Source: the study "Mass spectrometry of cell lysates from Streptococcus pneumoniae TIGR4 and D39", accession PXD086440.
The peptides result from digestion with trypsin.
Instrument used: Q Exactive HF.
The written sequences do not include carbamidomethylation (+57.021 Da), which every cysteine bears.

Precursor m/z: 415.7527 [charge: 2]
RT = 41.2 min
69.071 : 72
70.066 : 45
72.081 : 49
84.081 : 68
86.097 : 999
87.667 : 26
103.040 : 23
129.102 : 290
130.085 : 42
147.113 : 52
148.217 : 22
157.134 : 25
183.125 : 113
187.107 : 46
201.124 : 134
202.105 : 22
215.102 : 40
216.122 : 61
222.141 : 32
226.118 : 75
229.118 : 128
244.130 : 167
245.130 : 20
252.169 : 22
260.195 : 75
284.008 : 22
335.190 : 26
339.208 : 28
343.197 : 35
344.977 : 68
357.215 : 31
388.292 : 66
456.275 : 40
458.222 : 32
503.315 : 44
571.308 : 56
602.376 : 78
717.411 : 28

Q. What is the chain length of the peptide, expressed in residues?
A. Peptide length = 7 residues.

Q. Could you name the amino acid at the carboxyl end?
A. K, lysine.

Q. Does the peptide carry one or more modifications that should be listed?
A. None to report.

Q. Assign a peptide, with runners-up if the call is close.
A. IDVDKIK
Reliability: 0.95

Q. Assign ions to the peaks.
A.
- 86.097: Imm-L/I
- 129.102: y1-18
- 244.130: internal DK
- 201.124: a2
- 229.118: b2
- 602.376: y5
- 260.195: y2
- 84.081: Imm-K-17
- 388.292: y3
- 571.308: b5
- 147.113: y1
- 72.081: Imm-V
- 187.107: internal DV-28
- 503.315: y4
- 130.085: y1-17
- 215.102: internal DV
- 343.197: internal VDK
- 458.222: internal DVDK
- 717.411: y6

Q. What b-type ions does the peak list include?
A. b2 and b5.